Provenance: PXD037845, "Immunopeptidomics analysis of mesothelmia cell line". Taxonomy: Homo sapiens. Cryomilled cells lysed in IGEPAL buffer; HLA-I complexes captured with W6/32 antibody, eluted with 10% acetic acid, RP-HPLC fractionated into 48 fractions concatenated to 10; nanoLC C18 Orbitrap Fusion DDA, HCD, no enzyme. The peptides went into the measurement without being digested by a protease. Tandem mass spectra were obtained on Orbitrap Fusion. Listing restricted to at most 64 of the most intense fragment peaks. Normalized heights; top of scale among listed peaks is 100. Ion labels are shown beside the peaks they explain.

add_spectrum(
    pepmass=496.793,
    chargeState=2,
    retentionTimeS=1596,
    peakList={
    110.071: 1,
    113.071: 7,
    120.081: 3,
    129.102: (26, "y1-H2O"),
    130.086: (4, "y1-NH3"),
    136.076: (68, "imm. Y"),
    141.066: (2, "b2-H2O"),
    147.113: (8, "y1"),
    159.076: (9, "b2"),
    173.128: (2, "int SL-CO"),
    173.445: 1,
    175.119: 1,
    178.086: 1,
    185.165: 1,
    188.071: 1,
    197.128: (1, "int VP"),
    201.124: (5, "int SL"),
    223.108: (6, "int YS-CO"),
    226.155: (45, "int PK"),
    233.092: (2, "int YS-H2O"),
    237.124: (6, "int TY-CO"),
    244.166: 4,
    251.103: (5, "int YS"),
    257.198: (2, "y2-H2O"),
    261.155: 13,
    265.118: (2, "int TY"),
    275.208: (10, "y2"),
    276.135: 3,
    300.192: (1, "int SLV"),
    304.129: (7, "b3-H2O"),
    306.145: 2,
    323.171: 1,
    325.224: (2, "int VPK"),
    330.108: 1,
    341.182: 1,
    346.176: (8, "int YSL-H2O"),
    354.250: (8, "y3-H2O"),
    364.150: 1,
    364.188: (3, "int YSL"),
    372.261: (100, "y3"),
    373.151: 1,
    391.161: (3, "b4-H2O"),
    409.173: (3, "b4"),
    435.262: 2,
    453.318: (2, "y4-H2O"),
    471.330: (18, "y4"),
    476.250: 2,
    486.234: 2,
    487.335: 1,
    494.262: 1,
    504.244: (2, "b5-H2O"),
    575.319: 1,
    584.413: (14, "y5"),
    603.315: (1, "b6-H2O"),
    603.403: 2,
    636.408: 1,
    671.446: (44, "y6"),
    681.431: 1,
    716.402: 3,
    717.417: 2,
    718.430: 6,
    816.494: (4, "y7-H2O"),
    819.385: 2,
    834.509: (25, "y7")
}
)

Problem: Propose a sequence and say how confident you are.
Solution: GTYSLVPKK [99%]

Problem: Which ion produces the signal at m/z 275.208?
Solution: Identity of m/z 275.208: y2 - the last 2 residues (KK), charge 1+.

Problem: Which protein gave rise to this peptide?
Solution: Histone-lysine N-methyltransferase EHMT1 (EHMT1, Q9H9B1), residues 294 to 302.